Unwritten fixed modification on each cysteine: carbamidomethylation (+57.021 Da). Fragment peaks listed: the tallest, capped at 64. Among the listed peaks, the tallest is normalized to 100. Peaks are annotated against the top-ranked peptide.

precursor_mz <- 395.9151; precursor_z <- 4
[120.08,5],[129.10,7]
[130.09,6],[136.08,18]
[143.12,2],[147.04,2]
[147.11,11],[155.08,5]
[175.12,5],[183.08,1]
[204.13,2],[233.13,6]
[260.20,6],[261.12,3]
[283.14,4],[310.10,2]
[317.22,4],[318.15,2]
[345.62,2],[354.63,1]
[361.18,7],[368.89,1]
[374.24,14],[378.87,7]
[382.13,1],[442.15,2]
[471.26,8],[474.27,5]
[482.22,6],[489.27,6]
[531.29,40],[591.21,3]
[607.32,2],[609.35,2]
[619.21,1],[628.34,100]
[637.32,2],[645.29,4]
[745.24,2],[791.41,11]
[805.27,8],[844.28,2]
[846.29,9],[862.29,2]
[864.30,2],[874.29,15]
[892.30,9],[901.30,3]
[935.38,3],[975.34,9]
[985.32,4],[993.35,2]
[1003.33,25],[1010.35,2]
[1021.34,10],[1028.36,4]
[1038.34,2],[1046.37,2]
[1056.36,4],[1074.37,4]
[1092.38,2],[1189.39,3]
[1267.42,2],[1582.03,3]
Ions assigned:
129.10 y1-H2O
130.09 y1-NH3
147.11 y1
183.08 b2-H2O
260.20 y2
317.22 y3
374.24 y4
471.26 y5-H2O
489.27 y5
619.21 int. PQPE(+37.95)E
864.30 a8
874.29 b8-H2O
892.30 b8
935.38 y9-H2O
993.35 a9
1003.33 b9-H2O
1021.34 b9
1074.37 b10-H2O
1092.38 b10
1189.39 b11-H2O
Suggested sequence: EASDPQPEEADGGLK and a calcium ion in place of two protons (+37.947 Da), position not fixed by the fragments [good]
Protein match: F-actin-capping protein subunit alpha-1 (CAPZA1, P52907) | Organism: Homo sapiens | Precursor neutral mass: 1579.631 Da

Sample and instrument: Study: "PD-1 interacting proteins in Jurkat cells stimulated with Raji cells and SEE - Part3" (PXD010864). Material from Homo sapiens was analysed. Experimental condition: strain: Jurkat T cells with Raji B cells; material: cell lysate; extract: Strep-Tactin affinity purification of PD-1 complexes. The proteins underwent trypsin digestion. Instrument | Orbitrap Fusion Lumos. These are deconvoluted peaks, so an ion of higher charge, the precursor included, can appear at its 1+ m/z.